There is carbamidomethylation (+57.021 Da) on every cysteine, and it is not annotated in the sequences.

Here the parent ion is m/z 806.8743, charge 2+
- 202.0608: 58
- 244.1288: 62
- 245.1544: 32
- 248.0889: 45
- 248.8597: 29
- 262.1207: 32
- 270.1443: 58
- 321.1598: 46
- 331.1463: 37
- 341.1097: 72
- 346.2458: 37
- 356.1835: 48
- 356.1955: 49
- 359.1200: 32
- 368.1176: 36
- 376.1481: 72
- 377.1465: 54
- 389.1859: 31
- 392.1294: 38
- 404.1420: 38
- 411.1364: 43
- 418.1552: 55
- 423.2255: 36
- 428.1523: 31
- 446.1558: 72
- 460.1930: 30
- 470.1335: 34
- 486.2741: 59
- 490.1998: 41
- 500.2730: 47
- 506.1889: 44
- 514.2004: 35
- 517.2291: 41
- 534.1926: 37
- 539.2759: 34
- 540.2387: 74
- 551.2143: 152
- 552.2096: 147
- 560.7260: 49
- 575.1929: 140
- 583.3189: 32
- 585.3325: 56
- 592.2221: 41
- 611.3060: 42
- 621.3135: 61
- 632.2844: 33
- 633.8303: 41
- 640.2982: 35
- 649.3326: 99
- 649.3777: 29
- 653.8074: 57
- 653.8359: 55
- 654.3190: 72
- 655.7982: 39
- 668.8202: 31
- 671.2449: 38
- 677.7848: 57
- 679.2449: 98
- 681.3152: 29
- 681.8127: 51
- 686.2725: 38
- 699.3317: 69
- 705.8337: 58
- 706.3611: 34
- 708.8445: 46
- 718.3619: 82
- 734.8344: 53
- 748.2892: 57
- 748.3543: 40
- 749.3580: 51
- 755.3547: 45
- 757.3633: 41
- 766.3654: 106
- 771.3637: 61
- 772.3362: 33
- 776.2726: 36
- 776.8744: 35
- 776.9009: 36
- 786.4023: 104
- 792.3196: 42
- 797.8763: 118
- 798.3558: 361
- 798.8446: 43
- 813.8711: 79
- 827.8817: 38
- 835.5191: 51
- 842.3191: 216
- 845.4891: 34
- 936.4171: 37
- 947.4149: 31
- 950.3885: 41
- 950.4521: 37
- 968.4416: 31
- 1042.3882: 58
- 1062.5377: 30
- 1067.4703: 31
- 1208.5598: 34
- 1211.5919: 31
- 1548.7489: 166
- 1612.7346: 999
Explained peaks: 649.33 is y5, 786.40 is y6 +H, 1062.54 is y8 +YL, 705.83 is y11++ +SNF, 749.36 is y12++ +S, 404.14 is b4, 551.21 is b5 +F, 585.33 is y5-CH4SO, 653.81 is y10-NH3++, 534.19 is b5-NH3, 376.15 is a4, 797.88 is precursor-H2O++, 798.36 is precursor-NH3++, 1612.73 is precursor
Candidates: {"DSSNFYLHM[+15.9949]NQLK": "95%"}
Modified residues: oxidation on M9
Chemical formula: C70H105N19O23S
Matched intensity: 34%
Bonds covered: 6 of 12
Neutral mass: 1611.734 Da
Order not shown by the fragments: S3-N4, Y6-L7, M9-K13

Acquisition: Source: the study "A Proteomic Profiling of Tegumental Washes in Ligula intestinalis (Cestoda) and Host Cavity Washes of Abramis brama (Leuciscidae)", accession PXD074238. Experimental condition: extract: PBS wash with protease inhibitors. Proteolytic enzyme: trypsin. The data come from timsTOF Pro.